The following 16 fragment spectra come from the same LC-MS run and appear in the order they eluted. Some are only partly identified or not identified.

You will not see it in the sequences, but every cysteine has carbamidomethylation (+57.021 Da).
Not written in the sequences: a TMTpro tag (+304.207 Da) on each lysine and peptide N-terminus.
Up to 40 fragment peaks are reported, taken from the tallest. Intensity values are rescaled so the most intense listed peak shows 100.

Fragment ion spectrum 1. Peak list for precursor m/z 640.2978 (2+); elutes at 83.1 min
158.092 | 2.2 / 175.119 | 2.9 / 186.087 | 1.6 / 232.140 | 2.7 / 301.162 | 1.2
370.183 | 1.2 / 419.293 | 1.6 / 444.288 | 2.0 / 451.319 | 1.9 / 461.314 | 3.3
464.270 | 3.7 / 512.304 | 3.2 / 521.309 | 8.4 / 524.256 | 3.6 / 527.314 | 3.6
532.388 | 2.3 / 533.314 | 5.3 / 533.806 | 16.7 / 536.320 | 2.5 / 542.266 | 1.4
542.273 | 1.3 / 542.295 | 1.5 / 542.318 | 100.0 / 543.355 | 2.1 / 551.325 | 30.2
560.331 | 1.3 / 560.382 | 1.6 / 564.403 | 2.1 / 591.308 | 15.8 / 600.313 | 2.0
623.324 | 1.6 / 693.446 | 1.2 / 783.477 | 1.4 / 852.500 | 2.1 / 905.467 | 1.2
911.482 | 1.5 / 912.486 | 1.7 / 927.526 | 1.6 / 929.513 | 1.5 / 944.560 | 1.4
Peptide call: RVPGS(+79.97)S(+79.97)GR (confidence 90%)
Modifications: phosphorylation on S5 and phosphorylation on S6; Neutral mass: 1278.581 Da
Ion assignments: 591.308 is prec-H3PO4++ | 461.314 is b1 | 175.119 is y1 | 232.140 is y2 | 532.388 is a2 | 158.092 is y1-NH3 | 543.355 is b2-NH3 | 560.382 is b2 | 783.477 is b5-H3PO4 | 301.162 is y3-H3PO4

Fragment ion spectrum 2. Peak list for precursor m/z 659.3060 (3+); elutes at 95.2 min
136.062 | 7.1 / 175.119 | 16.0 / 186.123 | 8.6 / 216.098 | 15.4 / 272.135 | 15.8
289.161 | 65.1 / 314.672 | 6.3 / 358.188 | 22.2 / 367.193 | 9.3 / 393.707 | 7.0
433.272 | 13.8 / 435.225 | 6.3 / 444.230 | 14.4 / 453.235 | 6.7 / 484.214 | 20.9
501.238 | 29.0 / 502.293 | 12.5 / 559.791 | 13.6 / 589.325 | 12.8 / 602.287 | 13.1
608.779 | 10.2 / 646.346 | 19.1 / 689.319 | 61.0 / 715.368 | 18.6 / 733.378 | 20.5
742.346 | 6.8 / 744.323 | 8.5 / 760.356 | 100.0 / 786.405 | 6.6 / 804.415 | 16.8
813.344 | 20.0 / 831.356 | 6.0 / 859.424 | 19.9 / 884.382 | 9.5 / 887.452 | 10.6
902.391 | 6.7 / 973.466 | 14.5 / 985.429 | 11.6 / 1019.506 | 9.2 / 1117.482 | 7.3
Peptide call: QS(+79.97)SGSATNVASTPDNR (confidence 85%); alternatively QSS(+79.97)GSATNVASTPDNR (confidence 10%)
Modifications: phosphorylation on S2; Neutral mass: 1974.896 Da
Ion assignments for the first candidate: 760.356 is y7 | 289.161 is y2 | 689.319 is y6 | 501.238 is y4 | 484.214 is y4-NH3 | 733.378 is b5-H3PO4 | 813.344 is b5-H2O | 859.424 is y8 | 646.346 is b4-H3PO4 | 804.415 is b6-H3PO4 | 175.119 is y1 | 272.135 is y2-NH3 | 216.098 is internal-TN | 973.466 is y9 | 433.272 is b1 | 602.287 is y5 | 589.325 is b3-H3PO4 | 502.293 is b2-H3PO4 | 985.429 is b7-H2O | 884.382 is b6-H2O | 1019.506 is b8-H3PO4 | 744.323 is b4 | 1117.482 is b8 | 742.346 is y7-H2O | 902.391 is b6 | 831.356 is b5

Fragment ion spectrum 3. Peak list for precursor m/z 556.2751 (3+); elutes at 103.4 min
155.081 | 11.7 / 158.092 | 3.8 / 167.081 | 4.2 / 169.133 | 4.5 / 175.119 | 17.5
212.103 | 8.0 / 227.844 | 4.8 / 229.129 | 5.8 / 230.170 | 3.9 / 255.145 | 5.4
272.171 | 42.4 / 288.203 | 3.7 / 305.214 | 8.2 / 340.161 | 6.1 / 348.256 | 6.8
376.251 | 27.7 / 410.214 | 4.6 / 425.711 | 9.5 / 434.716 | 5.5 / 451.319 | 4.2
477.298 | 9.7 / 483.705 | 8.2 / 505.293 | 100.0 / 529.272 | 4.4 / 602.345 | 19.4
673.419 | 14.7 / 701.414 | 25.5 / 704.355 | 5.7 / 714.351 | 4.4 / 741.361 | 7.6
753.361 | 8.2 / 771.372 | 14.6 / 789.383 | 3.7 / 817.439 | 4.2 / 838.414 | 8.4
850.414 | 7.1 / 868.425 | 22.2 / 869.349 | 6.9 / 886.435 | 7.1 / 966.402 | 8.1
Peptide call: AEPVPGGQTSS(+79.97)PR (confidence 85%); alternatively AEPVPGGQTS(+79.97)SPR (confidence 5%)
Modifications: phosphorylation on S11; Neutral mass: 1665.803 Da
Ion assignments for the first candidate: 505.293 is b2 | 272.171 is y2 | 376.251 is b1 | 701.414 is b4 | 868.425 is y9-H3PO4 | 602.345 is b3 | 175.119 is y1 | 673.419 is a4 | 771.372 is y8-H3PO4 | 155.081 is internal-PG | 477.298 is a2 | 483.705 is y9++ | 305.214 is tag ion | 966.402 is y9 | 212.103 is internal-PGG | 869.349 is y8 | 348.256 is a1 | 340.161 is internal-PGGQ | 434.716 is y9-H3PO4++ | 255.145 is y2-NH3 | 529.272 is y5-H3PO4 | 714.351 is y7-H3PO4 | 158.092 is y1-NH3

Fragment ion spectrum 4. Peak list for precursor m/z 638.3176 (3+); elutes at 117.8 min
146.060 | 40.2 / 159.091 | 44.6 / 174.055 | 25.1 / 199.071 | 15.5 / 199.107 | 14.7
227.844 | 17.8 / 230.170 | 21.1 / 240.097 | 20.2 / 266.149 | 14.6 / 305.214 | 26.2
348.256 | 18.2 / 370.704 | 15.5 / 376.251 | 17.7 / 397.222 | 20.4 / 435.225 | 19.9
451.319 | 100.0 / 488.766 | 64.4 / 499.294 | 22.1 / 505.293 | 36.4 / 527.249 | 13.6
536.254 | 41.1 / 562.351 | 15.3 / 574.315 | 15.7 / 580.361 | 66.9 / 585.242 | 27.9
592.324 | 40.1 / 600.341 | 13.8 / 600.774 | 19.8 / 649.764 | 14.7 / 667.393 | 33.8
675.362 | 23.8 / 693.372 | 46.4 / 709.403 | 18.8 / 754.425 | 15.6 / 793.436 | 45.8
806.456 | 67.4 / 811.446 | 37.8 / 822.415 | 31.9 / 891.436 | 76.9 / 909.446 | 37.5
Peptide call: AESTES(+79.97)IGSSEK (confidence 55%); alternatively AESTESIGS(+79.97)SEK (confidence 45%)
Neutral mass: 1911.931 Da
Ion assignments for the first candidate: 451.319 is y1 | 891.436 is b6-H3PO4 | 580.361 is y2 | 693.372 is b4 | 793.436 is y5-H2O | 592.324 is b3 | 811.446 is y5 | 505.293 is b2 | 667.393 is y3 | 822.415 is b5 | 305.214 is tag ion | 675.362 is b4-H2O | 397.222 is y5-H2O++ | 348.256 is a1 | 376.251 is b1 | 574.315 is b3-H2O | 754.425 is y4 | 562.351 is y2-H2O

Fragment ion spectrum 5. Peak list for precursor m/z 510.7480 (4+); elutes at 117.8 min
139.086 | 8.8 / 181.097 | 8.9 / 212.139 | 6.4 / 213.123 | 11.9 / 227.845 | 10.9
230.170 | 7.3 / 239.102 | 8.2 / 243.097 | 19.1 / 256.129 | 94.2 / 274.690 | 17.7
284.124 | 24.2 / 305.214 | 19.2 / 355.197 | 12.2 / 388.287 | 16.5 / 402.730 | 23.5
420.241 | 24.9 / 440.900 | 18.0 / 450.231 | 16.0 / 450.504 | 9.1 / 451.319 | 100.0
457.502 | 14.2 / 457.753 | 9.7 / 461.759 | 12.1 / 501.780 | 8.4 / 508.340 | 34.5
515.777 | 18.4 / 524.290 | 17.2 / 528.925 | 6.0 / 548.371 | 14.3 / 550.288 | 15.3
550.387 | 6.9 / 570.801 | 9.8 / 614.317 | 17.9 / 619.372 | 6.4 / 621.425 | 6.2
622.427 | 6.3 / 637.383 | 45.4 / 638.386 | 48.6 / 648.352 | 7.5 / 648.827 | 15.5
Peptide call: DLDRPES(+79.97)QS(+79.97)PK (confidence 99%)
Modifications: phosphorylation on S7 and phosphorylation on S9; Neutral mass: 2038.963 Da
Ion assignments: 451.319 is y1 | 420.241 is b1 | 402.730 is b4++ | 305.214 is tag ion | 515.777 is b6++ | 614.317 is b8-H3PO4++ | 274.690 is y2++ | 550.288 is b7-H3PO4++ | 548.371 is y2 | 648.352 is b3

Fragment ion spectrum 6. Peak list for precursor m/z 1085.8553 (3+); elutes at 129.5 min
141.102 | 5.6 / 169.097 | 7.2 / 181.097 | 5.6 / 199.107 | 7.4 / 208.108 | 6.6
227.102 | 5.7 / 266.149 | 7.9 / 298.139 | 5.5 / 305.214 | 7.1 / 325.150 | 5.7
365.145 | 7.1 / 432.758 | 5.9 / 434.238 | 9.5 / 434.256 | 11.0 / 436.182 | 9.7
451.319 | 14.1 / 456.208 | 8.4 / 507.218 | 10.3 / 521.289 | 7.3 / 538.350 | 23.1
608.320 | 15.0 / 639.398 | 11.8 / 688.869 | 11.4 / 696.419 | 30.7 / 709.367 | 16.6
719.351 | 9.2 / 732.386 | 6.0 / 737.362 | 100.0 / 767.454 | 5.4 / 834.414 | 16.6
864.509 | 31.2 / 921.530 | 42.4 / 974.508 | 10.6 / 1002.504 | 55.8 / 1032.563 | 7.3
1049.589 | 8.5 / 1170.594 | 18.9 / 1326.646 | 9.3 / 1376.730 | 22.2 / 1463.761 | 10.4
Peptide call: ESSEPPAPASS(+79.97)PEAASPTEQGPAGTSK (confidence 80%); alternatively ESSEPPAPAS(+79.97)SPEAASPTEQGPAGTSK (confidence 15%)
Neutral mass: 3254.544 Da
Ion assignments for the first candidate: 737.362 is b4 | 1002.504 is b7 | 921.530 is y7 | 864.509 is y6 | 696.419 is y4 | 538.350 is y2 | 1376.730 is y11 | 1170.594 is b9 | 709.367 is a4 | 834.414 is b5 | 608.320 is b3 | 451.319 is y1 | 639.398 is y3 | 688.869 is y11++ | 434.256 is b1 | 974.508 is a7 | 1463.761 is y12 | 434.238 is internal-PPAPA | 1326.646 is b11-H3PO4 | 719.351 is b4-H2O | 1049.589 is y8 | 456.208 is internal-PTEQ | 266.149 is internal-PPA | 199.107 is internal-PT | 1032.563 is y8-NH3 | 521.289 is b2 | 169.097 is internal-PA | 305.214 is tag ion | 732.386 is y12++ | 432.758 is y6++ | 227.102 is internal-EP | 181.097 is internal-PT-H2O | 141.102 is internal-PA-CO | 298.139 is internal-PEA | 767.454 is y5

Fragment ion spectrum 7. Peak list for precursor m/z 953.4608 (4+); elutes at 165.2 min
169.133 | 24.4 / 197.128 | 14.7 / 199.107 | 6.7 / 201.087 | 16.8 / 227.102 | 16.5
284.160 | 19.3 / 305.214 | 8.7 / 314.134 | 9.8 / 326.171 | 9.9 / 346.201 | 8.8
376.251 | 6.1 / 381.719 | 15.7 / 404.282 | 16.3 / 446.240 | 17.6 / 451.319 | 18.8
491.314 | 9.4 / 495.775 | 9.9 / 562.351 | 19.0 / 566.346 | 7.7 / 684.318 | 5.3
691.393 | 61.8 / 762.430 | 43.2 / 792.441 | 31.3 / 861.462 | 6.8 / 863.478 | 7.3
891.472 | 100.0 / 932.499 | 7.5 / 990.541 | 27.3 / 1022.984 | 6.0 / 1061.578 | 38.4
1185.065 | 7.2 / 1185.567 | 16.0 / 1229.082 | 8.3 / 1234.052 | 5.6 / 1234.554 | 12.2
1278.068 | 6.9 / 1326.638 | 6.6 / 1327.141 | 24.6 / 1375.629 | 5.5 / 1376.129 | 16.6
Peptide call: VSAEAEVAPVSPEVTQEVVEEHCAS(+79.97)PEDK (confidence 99%)
Modifications: phosphorylation on S25; Neutral mass: 3809.814 Da
Ion assignments: 891.472 is b6 | 691.393 is b4 | 762.430 is b5 | 1061.578 is b8 | 792.441 is y4 | 990.541 is b7 | 169.133 is internal-PV-CO | 284.160 is internal-PVS | 562.351 is b3 | 451.319 is y1 | 201.087 is internal-AE | 1376.129 is y21++ isotope | 227.102 is internal-PE | 404.282 is b1 | 1185.567 is y18-H3PO4++ isotope | 197.128 is internal-PV | 1234.554 is y18++ isotope | 326.171 is internal-PEV | 314.134 is internal-SPE | 491.314 is b2 | 305.214 is tag ion | 566.346 is y2 | 932.499 is y6-H3PO4 | 863.478 is a6 | 1185.065 is y18-H3PO4++ | 861.462 is y5-H3PO4 | 199.107 is internal-PE-CO | 1326.638 is y21-H3PO4++ | 1234.052 is y18++ | 1375.629 is y21++ | 684.318 is internal-PEVTQE

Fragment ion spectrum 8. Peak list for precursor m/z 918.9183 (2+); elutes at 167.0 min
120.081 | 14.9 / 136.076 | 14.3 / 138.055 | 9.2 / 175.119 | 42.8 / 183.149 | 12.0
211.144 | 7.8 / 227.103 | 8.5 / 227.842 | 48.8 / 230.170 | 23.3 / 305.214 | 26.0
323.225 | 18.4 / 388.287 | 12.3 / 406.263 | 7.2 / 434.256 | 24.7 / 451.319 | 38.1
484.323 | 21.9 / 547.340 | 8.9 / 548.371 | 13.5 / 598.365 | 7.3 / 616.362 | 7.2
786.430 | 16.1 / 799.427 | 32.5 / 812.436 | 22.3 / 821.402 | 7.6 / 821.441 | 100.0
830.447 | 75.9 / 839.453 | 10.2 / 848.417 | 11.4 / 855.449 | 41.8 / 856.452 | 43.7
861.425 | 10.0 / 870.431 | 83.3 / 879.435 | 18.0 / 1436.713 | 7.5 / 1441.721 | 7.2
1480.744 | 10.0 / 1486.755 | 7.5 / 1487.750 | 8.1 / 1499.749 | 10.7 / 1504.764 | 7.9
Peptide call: ELS(+79.97)TS(+79.97)PCNPIVR (confidence 75%); alternatively ELST(+79.97)S(+79.97)PCNPIVR (confidence 15%); alternatively ELS(+79.97)T(+79.97)SPCNPIVR (confidence 10%)
Neutral mass: 1835.822 Da
Ion assignments for the first candidate: 856.452 is y7 isotope | 175.119 is y1 | 855.449 is y7 | 305.214 is tag ion | 434.256 is b1 | 484.323 is y4 | 547.340 is b2 | 598.365 is y5 | 406.263 is a1 | 616.362 is b3-H3PO4

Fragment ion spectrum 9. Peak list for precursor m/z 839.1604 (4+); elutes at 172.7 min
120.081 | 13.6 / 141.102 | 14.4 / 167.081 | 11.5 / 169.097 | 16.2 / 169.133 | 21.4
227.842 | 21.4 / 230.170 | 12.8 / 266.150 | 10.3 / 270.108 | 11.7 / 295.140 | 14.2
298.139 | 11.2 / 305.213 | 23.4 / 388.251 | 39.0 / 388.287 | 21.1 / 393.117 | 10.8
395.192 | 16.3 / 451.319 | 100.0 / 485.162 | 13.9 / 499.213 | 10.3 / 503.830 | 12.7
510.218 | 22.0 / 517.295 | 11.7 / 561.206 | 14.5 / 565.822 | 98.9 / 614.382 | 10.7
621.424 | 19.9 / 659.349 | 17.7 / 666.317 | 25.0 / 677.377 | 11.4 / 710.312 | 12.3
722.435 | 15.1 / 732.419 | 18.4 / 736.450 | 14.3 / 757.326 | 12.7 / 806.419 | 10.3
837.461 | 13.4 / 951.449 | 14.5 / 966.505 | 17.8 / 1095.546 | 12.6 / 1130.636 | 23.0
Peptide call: T(+79.97)PT(+79.97)PSTPGDTQPNTPAPVPPAEDGIK (confidence 75%); alternatively T(+79.97)PTPST(+79.97)PGDTQPNTPAPVPPAEDGIK (confidence 5%)
Neutral mass: 3352.612 Da
Ion assignments for the first candidate: 451.319 is y1 | 565.822 is y8++ | 666.317 is b3-H3PO4 | 305.213 is tag ion | 1130.636 is y8 | 510.218 is internal-PPAED | 621.424 is y3 | 395.192 is internal-PPAE | 951.449 is b6-H3PO4 | 736.450 is y4 | 517.295 is y7++ | 270.108 is internal-PGD | 298.139 is internal-PAE | 499.213 is internal-PGDTQ | 266.150 is internal-PAP

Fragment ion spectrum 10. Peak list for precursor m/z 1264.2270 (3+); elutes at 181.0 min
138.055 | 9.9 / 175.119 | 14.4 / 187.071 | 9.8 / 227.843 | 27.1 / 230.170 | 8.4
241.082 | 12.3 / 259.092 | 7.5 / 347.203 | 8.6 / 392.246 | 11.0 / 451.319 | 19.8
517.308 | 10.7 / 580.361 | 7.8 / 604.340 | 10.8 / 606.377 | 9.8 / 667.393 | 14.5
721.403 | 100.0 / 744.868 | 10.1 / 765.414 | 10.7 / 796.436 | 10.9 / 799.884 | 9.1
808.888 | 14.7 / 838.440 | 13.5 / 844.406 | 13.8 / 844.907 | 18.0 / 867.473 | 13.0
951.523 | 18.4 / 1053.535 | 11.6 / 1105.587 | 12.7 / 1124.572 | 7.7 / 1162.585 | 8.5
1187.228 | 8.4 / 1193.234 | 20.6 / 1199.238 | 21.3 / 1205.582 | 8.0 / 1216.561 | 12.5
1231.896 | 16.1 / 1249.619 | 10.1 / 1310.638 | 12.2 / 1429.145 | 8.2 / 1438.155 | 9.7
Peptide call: SLTDPSQESHTEAIS(+79.97)DAETS(+79.97)SSDISFSGIATR (confidence 10%); alternatively SLTDPSQESHTEAIS(+79.97)DAETSS(+79.97)SDISFSGIATR (confidence 10%); alternatively SLTDPSQESHTEAIS(+79.97)DAETSSS(+79.97)DISFSGIATR (confidence 10%); alternatively SLTDPSQESHTEAISDAETS(+79.97)S(+79.97)SDISFSGIATR (confidence 10%)
Neutral mass: 3789.659 Da
Ion assignments for the first candidate: 721.403 is b4 | 951.523 is y9 | 844.907 is b13++ isotope | 808.888 is b12++ | 175.119 is y1 | 844.406 is b13++ | 838.440 is y8 | 392.246 is b1 | 604.340 is y6 | 517.308 is y5 | 1249.619 is b9 | 606.377 is b3 | 187.071 is internal-DA | 799.884 is b12-H2O++ | 347.203 is y3 | 1162.585 is b8

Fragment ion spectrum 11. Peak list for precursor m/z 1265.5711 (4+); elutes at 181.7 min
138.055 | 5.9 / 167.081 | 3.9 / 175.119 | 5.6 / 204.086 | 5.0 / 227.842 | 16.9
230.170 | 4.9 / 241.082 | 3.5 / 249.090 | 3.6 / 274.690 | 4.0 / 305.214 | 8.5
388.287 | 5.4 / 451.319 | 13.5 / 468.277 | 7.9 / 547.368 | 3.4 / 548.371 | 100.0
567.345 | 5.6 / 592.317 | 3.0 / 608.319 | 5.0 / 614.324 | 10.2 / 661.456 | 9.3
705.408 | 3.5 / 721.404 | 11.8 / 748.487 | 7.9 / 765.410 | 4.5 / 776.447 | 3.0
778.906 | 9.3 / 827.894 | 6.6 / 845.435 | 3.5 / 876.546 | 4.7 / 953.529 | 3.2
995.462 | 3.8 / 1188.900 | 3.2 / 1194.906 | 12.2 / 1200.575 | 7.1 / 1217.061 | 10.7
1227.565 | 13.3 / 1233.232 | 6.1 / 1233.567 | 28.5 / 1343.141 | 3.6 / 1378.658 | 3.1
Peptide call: YVES(+79.97)DDEKPLDDETVNEDAS(+79.97)NENSENDITM(+15.99)QSLPK (confidence 30%); alternatively YVES(+79.97)DDEKPLDDETVNEDASNENS(+79.97)ENDITM(+15.99)QSLPK (confidence 30%); alternatively YVES(+79.97)DDEKPLDDET(+79.97)VNEDASNENSENDITM(+15.99)QSLPK (confidence 15%); alternatively YVES(+79.97)DDEKPLDDETVNEDASNENSENDIT(+79.97)M(+15.99)QSLPK (confidence 15%)
Neutral mass: 5058.255 Da
Ion assignments for the first candidate: 548.371 is y2 | 451.319 is y1 | 661.456 is y3 | 778.906 is b8-H3PO4++ | 305.214 is tag ion | 468.277 is b1 | 748.487 is y4 | 827.894 is b8++ | 567.345 is b2 | 876.546 is y5 | 765.410 is b4-H3PO4 | 274.690 is y2++ | 995.462 is b6-H3PO4 | 249.090 is internal-TM(+15.99)

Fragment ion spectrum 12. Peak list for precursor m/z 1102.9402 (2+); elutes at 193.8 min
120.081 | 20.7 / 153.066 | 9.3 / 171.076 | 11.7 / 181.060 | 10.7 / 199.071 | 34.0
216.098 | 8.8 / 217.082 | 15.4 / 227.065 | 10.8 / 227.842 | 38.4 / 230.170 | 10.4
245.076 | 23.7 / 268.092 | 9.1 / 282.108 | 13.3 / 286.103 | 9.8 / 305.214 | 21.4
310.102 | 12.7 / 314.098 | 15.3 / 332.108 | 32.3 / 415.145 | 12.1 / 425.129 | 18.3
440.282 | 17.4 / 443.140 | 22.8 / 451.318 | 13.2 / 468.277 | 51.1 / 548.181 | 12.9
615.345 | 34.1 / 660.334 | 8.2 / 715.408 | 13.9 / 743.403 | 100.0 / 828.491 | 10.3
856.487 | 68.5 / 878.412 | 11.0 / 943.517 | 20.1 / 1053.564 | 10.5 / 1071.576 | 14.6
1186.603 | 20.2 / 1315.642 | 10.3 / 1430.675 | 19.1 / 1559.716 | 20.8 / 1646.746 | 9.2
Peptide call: YFQISQDEDESES(+79.97)ED (confidence 98%)
Modifications: phosphorylation on S13; Neutral mass: 2203.866 Da
Ion assignments: 743.403 is b3 | 856.487 is b4 | 468.277 is b1 | 615.345 is b2 | 199.071 is internal-ES-H2O | 332.108 is y3-H3PO4 | 245.076 is y2-H2O | 305.214 is tag ion | 1559.716 is b10 | 120.081 is F immonium | 1186.603 is b7 | 943.517 is b5 | 1430.675 is b9 | 440.282 is a1 | 217.082 is internal-ES | 1071.576 is b6 | 715.408 is a3 | 548.181 is y5-H3PO4 | 1053.564 is b6-H2O | 1315.642 is b8 | 828.491 is a4 | 1646.746 is b11 | 216.098 is internal-SQ

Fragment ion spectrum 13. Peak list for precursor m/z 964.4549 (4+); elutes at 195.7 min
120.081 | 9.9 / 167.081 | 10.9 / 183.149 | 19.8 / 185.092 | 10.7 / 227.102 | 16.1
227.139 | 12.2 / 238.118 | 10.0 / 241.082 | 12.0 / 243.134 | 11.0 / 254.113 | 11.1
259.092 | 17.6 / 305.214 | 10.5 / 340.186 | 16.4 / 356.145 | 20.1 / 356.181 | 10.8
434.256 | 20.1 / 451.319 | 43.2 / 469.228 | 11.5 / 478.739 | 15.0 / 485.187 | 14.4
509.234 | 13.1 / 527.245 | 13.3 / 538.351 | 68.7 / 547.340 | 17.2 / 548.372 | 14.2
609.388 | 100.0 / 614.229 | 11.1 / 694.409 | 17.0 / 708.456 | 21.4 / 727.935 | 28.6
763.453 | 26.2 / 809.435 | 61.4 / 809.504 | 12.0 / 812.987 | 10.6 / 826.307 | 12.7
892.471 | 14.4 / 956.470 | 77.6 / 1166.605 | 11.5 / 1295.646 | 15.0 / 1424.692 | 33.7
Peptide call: ELFDM(+15.99)PLEEPSSSS(+79.97)VPSAPEEEEETVASK (confidence 20%); alternatively ELFDM(+15.99)PLEEPSS(+79.97)SSVPSAPEEEEETVASK (confidence 20%); alternatively ELFDM(+15.99)PLEEPSSS(+79.97)SVPSAPEEEEETVASK (confidence 20%); alternatively ELFDM(+15.99)PLEEPS(+79.97)SSSVPSAPEEEEETVASK (confidence 15%)
Neutral mass: 3853.790 Da
Ion assignments for the first candidate: 609.388 is y3 | 956.470 is b5 | 538.351 is y2 | 809.435 is b4 | 451.319 is y1 | 1424.692 is b9 | 708.456 is y4 | 356.145 is internal-EEP | 434.256 is b1 | 259.092 is internal-EE | 547.340 is b2 | 694.409 is b3 | 340.186 is internal-PLE | 227.102 is internal-EP | 1295.646 is b8 | 892.471 is b5-CH4SO | 485.187 is internal-PEEE | 809.504 is y5 | 241.082 is internal-EE-H2O | 1166.605 is b7 | 469.228 is internal-PLEE | 614.229 is internal-PEEEE | 243.134 is internal-LE | 167.081 is internal-PS-H2O | 185.092 is internal-PS | 305.214 is tag ion | 120.081 is F immonium

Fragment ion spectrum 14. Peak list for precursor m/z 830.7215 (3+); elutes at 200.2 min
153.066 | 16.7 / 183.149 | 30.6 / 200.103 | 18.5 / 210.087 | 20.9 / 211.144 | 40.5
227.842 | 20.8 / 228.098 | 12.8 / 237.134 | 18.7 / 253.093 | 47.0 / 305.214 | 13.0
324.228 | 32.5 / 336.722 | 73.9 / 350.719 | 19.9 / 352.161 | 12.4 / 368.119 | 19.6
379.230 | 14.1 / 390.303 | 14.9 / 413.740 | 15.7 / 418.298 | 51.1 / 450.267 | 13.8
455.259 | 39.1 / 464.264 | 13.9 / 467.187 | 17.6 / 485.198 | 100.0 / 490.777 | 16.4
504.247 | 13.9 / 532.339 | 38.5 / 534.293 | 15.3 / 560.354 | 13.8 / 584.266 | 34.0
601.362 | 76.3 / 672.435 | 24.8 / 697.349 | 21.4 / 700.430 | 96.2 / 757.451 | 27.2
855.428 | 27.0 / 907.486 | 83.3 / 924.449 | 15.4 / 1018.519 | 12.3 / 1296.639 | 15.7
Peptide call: INS(+79.97)VGS(+79.97)TASSSQPLLVHDDV (confidence 75%); alternatively INS(+79.97)VGST(+79.97)ASSSQPLLVHDDV (confidence 15%)
Neutral mass: 2489.143 Da
Ion assignments for the first candidate: 485.198 is y4 | 700.430 is b4-H3PO4 | 907.486 is y8 | 601.362 is b3-H3PO4 | 418.298 is b1 | 253.093 is internal-HD | 211.144 is internal-PL | 532.339 is b2 | 584.266 is y5 | 324.228 is internal-PLL | 183.149 is internal-PL-CO | 757.451 is b5-H3PO4 | 855.428 is b5 | 697.349 is y6 | 368.119 is internal-HDD | 237.134 is internal-VH | 467.187 is y4-H2O | 1296.639 is y12 | 924.449 is b6-H3PO4 | 390.303 is a1 | 560.354 is internal-PLLVH | 305.214 is tag ion | 352.161 is internal-VHD | 1018.519 is y9-NH3

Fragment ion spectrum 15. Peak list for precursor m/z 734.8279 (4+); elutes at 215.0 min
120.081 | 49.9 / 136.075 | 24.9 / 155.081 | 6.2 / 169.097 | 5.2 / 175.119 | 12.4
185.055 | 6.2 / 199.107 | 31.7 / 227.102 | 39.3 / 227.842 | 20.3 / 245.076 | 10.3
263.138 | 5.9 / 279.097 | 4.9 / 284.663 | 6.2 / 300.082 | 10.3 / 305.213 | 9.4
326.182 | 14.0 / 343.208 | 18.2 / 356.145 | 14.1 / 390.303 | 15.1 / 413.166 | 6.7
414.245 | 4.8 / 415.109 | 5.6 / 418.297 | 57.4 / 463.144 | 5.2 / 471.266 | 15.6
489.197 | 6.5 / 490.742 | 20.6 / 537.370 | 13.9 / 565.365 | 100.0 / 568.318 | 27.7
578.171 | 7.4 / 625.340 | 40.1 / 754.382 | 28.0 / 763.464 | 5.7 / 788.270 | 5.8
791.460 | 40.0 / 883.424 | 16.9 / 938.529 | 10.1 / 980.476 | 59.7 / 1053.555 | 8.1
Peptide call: LFPEFDDS(+79.97)DYDEVPEEGPGAPAR (confidence 90%); alternatively LFPEFDDSDY(+79.97)DEVPEEGPGAPAR (confidence 10%)
Modifications: phosphorylation on S8; Neutral mass: 2935.282 Da
Ion assignments for the first candidate: 565.365 is b2 | 980.476 is y10 | 418.297 is b1 | 120.081 is F immonium | 625.340 is y7 | 791.460 is b4 | 227.102 is internal-PE | 199.107 is internal-PE-CO | 754.382 is y8 | 568.318 is y6 | 136.075 is Y immonium | 490.742 is y10++ | 343.208 is y3 | 883.424 is y9 | 471.266 is y5 | 390.303 is a1 | 356.145 is internal-PEE | 326.182 is y3-NH3 | 537.370 is a2 | 175.119 is y1 | 245.076 is internal-DE | 938.529 is b5 | 305.213 is tag ion | 1053.555 is b6 | 413.166 is internal-PEEG | 489.197 is internal-PEFD | 155.081 is internal-GP | 284.663 is y6++ | 763.464 is a4 | 169.097 is internal-AP | 279.097 is internal-DY | 414.245 is y4

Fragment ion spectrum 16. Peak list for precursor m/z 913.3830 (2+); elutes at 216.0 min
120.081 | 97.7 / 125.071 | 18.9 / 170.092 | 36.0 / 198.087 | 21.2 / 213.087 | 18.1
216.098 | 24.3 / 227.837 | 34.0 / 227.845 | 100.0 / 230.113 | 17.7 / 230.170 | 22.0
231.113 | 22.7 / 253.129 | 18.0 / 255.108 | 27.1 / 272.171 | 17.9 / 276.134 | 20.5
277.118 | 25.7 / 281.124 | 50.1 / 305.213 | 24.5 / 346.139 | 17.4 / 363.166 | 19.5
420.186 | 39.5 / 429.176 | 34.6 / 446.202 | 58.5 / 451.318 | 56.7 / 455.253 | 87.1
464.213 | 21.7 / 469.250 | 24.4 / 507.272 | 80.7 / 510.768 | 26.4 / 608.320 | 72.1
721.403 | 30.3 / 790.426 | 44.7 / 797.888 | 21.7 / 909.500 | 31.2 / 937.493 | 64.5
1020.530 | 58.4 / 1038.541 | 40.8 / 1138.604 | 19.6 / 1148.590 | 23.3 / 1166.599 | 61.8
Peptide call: SDTIS(+79.97)FTQTS(+79.97)QF (confidence 90%); alternatively SDTIS(+79.97)FTQT(+79.97)SQF (confidence 5%)
Modifications: phosphorylation on S5 and phosphorylation on S10; Neutral mass: 1824.751 Da
Ion assignments for the first candidate: 120.081 is F immonium | 507.272 is b2 | 608.320 is b3 | 937.493 is b6-H3PO4 | 1166.599 is b8-H3PO4 | 790.426 is b5-H3PO4 | 1038.541 is b7-H3PO4 | 721.403 is b4 | 277.118 is y2-NH3 | 305.213 is tag ion | 464.213 is y4-H3PO4 | 276.134 is y2-H2O | 363.166 is y3-H3PO4

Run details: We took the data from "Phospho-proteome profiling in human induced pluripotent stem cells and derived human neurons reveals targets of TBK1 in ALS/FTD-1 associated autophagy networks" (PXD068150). The specimen is from Homo sapiens. Experimental condition: method: TMTpro 18-plex, Orbitrap HCD MS2. Digested with trypsin. Fragmentation was done with HCD.